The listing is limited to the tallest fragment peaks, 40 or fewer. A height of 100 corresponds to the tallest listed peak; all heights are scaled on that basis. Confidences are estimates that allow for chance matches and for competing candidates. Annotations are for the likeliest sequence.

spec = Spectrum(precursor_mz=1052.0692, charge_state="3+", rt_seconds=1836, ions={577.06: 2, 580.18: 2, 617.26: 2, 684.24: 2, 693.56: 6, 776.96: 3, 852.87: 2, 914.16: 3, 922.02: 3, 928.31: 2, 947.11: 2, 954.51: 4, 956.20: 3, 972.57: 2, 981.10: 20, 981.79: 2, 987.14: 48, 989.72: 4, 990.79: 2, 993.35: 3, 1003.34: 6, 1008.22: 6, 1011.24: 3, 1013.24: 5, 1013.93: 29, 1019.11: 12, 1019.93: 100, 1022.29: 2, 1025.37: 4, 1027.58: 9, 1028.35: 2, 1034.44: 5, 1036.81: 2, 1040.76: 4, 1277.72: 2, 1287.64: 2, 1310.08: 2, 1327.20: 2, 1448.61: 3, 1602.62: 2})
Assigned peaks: y12^2+ at 693.56; y13^2+ +S[+79.9663] at 776.96; y28^3+ at 1013.93; b16 at 1602.62; y17-H3PO4^2+ at 922.02; b21-H3PO4^2+ at 1034.44
Candidates:
1) NKGTS[+79.9663]DSSSGNVSEGDS[+79.9663]PPDSQEDTFHGR | unlikely, 25%
2) NKGTSDS[+79.9663]SSGNVSEGDS[+79.9663]PPDSQEDTFHGR | unlikely, 15%
3) NKGTSDSS[+79.9663]SGNVSEGDS[+79.9663]PPDSQEDTFHGR | unlikely, 15%
4) NKGT[+79.9663]SDSSSGNVSEGDS[+79.9663]PPDSQEDTFHGR | unlikely, 10%
5) other | unlikely, 35%
The peaks do not settle the modification site.
Measured neutral mass: 3153.186 Da

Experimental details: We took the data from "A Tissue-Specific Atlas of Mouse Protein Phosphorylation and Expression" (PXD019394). Source organism: Mus musculus. The sample: run type: fraction series; material: testis; extract: phosphopeptides, SCX-IMAC enrichment; fraction: 12. Protein cleavage by trypsin. Fragmentation: CID; instrument: LTQ Orbitrap. Expect fragment mass errors of up to 0.5 m/z.